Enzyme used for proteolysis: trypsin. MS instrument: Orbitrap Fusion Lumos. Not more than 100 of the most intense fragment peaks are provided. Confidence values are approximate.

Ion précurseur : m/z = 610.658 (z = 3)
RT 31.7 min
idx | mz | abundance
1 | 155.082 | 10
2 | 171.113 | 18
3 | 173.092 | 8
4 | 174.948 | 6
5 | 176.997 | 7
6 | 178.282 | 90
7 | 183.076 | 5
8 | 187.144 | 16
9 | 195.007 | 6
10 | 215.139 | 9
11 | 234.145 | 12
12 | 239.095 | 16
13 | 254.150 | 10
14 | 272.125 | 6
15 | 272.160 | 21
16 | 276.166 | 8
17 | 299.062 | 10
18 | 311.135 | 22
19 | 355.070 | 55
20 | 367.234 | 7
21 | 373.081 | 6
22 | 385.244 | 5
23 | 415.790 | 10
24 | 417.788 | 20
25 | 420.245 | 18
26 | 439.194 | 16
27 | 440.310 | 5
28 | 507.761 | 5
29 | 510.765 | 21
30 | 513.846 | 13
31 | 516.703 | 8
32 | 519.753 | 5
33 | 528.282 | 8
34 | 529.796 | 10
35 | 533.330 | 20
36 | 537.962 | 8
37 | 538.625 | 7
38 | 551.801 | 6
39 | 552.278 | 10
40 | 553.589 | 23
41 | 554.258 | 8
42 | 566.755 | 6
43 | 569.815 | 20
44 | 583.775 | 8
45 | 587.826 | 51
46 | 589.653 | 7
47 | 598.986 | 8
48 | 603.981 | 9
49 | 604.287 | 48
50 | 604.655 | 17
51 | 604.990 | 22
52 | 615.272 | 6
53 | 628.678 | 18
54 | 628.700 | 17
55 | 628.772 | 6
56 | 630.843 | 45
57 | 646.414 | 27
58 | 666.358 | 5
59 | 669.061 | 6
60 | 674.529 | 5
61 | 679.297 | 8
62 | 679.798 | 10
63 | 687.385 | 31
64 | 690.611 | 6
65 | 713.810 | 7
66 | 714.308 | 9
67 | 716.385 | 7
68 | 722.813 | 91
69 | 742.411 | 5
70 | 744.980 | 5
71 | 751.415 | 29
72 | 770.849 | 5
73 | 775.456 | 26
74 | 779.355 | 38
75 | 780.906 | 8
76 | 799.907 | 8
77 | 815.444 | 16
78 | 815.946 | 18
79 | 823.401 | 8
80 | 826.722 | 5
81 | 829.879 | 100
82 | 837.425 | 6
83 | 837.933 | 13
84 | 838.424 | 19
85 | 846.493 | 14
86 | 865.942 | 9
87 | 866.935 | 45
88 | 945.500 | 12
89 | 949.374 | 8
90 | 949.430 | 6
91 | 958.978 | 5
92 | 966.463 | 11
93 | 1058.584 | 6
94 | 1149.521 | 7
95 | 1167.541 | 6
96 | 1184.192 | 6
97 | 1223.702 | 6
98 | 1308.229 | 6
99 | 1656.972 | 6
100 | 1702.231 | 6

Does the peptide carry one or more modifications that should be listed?
No reportable modification.

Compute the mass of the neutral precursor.
The m/z less the proton mass (1.00728), all multiplied by 3, is 1828.952 Da.

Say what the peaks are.
630.843 [y11^2+] | 687.385 [y12^2+] | 751.415 [y13^2+] | 646.414 [y6] | 775.456 [y7] | 311.135 [b3-H2O] | 604.990 [precursor-H2O^3+ isotope] | 533.330 [y5] | 815.946 [y14^2+ isotope] | 420.245 [y4] | 604.655 [precursor-H2O^3+] | 439.194 [b4-H2O] | 815.444 [y14^2+] | 846.493 [y8] | 234.145 [y2] | 966.463 [b8-H2O] | 552.278 [b5-H2O] | 173.092 [a2] | 583.775 [b10-H2O^2+] | 837.425 [b7-H2O] | 742.411 [y13-H2O^2+] | 183.076 [b2-H2O]

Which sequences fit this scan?
EAQQIREEAEIISVSK
Reliability: confident, 99%

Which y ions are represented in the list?
y2, y4, y5, y6, y7, y8, y11, y12, y13 and y14.

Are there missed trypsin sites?
1 in total, after R6.

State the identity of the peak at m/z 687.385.
The ion at m/z 687.385 is y12^2+, corresponding to the last 12 residues (IREEAEIISVSK), charge 2+.